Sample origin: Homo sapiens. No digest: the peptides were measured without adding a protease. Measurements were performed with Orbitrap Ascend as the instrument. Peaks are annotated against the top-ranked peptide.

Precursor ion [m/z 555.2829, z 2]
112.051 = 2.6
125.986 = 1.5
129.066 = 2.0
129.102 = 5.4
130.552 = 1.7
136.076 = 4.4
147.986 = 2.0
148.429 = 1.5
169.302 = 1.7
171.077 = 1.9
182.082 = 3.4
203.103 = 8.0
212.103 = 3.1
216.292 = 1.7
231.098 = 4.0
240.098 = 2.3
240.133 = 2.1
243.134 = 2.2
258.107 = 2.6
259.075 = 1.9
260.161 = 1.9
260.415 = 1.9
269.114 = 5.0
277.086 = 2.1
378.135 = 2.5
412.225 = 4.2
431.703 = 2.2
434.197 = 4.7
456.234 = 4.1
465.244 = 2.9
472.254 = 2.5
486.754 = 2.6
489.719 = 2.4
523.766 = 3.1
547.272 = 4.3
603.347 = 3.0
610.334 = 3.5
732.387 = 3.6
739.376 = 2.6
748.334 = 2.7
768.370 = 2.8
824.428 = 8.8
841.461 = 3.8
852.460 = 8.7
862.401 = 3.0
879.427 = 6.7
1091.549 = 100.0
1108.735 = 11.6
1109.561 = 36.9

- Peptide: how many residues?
  9 residues long.

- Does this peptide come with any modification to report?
  No, none to report.

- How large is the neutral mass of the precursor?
  1108.551 Da; that is (m/z − 1.00728) times 2.

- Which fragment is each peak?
  y1 +Y: 182.082
y2 +S: 269.114
y5 +RGK: 610.334
y6 +E: 739.376
y7 +I: 852.460
b2 +QE: 258.107
b7: 841.461
b2-H2O: 240.098
b7-NH3: 824.428
b7-H2O^2: 412.225
b8-NH3^2: 456.234
parent: 1109.561
imm. Y: 136.076

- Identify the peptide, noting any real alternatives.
  QEIERGKSY
Estimated confidence: very high, 99%
Likely also present: TEM(+15.99)ESQKQL (2+), giving b2 231.098, y2 260.161, b3 378.135, y5 603.347, y6 732.387, y7 879.427